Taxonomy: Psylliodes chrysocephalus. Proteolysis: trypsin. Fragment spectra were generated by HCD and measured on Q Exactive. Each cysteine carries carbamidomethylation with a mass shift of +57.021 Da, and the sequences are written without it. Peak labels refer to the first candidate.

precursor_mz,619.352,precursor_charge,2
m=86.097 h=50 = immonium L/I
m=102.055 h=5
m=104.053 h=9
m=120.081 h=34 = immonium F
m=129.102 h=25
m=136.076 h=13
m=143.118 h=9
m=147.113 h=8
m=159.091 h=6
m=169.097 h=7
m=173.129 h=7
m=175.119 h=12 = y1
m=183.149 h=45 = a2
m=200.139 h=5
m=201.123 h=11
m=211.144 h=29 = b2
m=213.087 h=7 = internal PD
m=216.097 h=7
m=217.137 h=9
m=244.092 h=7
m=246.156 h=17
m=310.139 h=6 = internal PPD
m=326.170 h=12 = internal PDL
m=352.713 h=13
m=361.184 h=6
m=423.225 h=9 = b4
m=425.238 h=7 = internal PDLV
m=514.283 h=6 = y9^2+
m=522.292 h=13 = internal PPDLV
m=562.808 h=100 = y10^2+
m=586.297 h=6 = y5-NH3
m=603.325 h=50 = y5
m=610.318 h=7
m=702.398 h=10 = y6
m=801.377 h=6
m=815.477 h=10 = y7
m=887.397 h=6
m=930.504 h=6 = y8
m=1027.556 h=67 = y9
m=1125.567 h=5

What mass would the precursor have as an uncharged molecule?
Take the m/z, subtract 1.00728, multiply what remains by 2, and you get 1236.689 Da.

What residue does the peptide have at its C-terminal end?
Arginine (R)

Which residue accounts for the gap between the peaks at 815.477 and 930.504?
Taking the difference yields 115.027, in agreement with aspartate (D), residue mass 115.027.

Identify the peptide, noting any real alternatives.
LPPDLVPPSFR, 0.99